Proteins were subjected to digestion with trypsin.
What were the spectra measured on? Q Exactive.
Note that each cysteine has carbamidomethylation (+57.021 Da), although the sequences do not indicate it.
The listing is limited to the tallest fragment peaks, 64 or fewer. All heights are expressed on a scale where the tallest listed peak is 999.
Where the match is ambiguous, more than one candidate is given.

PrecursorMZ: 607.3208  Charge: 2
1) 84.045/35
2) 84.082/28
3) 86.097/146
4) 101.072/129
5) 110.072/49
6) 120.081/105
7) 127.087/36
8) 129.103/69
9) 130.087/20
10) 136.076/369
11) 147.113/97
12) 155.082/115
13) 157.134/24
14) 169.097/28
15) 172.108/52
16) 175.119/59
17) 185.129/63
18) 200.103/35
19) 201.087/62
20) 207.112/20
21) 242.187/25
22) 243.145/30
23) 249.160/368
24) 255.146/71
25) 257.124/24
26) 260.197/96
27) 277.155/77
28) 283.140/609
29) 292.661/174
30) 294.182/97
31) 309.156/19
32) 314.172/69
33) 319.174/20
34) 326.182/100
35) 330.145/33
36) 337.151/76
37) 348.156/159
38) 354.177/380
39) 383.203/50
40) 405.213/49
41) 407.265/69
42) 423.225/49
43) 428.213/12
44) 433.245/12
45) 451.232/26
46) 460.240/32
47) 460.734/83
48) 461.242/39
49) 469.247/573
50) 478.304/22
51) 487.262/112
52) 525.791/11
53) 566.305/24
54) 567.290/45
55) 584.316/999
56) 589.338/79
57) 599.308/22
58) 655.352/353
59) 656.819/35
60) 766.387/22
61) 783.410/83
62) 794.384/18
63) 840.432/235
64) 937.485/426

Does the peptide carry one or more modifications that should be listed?
None to report.

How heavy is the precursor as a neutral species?
1212.627 Da, calculated as (m/z − 1.00728) × 2.

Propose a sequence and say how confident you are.
YLPGQAPPAGSR
Probability correct: 99%

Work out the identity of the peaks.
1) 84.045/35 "imm Q-NH3"
2) 84.082/28 "none"
3) 86.097/146 "imm L/I"
4) 101.072/129 "imm Q"
5) 110.072/49 "none"
6) 120.081/105 "none"
7) 127.087/36 "int. PG-CO"
8) 129.103/69 "none"
9) 130.087/20 "none"
10) 136.076/369 "imm Y"
11) 147.113/97 "none"
12) 155.082/115 "int. PG"
13) 157.134/24 "none"
14) 169.097/28 "int. AP"
15) 172.108/52 "int. QA-CO"
16) 175.119/59 "y1"
17) 185.129/63 "none"
18) 200.103/35 "int. QA"
19) 201.087/62 "none"
20) 207.112/20 "none"
21) 242.187/25 "none"
22) 243.145/30 "none"
23) 249.160/368 "a2"
24) 255.146/71 "none"
25) 257.124/24 "int. GQA"
26) 260.197/96 "none"
27) 277.155/77 "b2"
28) 283.140/609 "int. PGQ"
29) 292.661/174 "y6^2"
30) 294.182/97 "none"
31) 309.156/19 "none"
32) 314.172/69 "none"
33) 319.174/20 "y3"
34) 326.182/100 "none"
35) 330.145/33 "none"
36) 337.151/76 "none"
37) 348.156/159 "none"
38) 354.177/380 "int. PGQA"
39) 383.203/50 "y8-H2O^2"
40) 405.213/49 "none"
41) 407.265/69 "none"
42) 423.225/49 "none"
43) 428.213/12 "none"
44) 433.245/12 "none"
45) 451.232/26 "int. PGQAP"
46) 460.240/32 "y10-H2O^2"
47) 460.734/83 "y10-NH3^2"
48) 461.242/39 "none"
49) 469.247/573 "y10^2"
50) 478.304/22 "none"
51) 487.262/112 "y5"
52) 525.791/11 "y11^2"
53) 566.305/24 "y6-H2O"
54) 567.290/45 "y6-NH3"
55) 584.316/999 "y6"
56) 589.338/79 "none"
57) 599.308/22 "none"
58) 655.352/353 "y7"
59) 656.819/35 "none"
60) 766.387/22 "y8-NH3"
61) 783.410/83 "y8"
62) 794.384/18 "none"
63) 840.432/235 "y9"
64) 937.485/426 "y10"

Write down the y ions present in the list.
y1, y3, y5, y6, y7, y8, y9, y10 and y11.

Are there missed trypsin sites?
Count: 0.

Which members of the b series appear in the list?
b2.

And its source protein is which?
Oxidoreductase, aldo/keto reductase family (MXAN_6482, Q1CYB9), residues 216 to 227.